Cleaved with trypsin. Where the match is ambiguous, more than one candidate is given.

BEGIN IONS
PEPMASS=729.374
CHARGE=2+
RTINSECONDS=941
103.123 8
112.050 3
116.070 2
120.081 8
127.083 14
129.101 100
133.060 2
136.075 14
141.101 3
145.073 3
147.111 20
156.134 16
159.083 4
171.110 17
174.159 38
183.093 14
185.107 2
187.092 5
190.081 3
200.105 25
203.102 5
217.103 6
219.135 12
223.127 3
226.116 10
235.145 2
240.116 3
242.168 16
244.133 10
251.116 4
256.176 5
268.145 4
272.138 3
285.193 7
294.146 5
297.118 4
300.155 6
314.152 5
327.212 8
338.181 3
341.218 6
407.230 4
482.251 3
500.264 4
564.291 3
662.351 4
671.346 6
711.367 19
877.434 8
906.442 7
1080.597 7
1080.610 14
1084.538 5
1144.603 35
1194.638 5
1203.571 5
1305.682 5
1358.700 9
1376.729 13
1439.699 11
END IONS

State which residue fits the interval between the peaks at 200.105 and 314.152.
Gap: 114.047 | Match: asparagine (N) | Residue mass: 114.043

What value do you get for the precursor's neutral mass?
Computed: 1456.733 Da. Method: (m/z − 1.00728) × 2.

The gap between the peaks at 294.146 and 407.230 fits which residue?
With a residue mass of 113.084, leucine or isoleucine (L/I) matches the gap of 113.084.

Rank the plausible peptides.
AQNPGLNQVEIM[Oxidation]K (prob. 99%)

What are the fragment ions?
- 129.101: y1-H2O
- 1144.603: y10
- 200.105: b2
- 147.111: y1
- 877.434: y7
- 1080.597: y10-CH4SO
- 314.152: b3
- 294.146: y2
- 1194.638: y11-CH4SO
- 297.118: b3-NH3
- 407.230: y3
- 564.291: y10-NH3 2+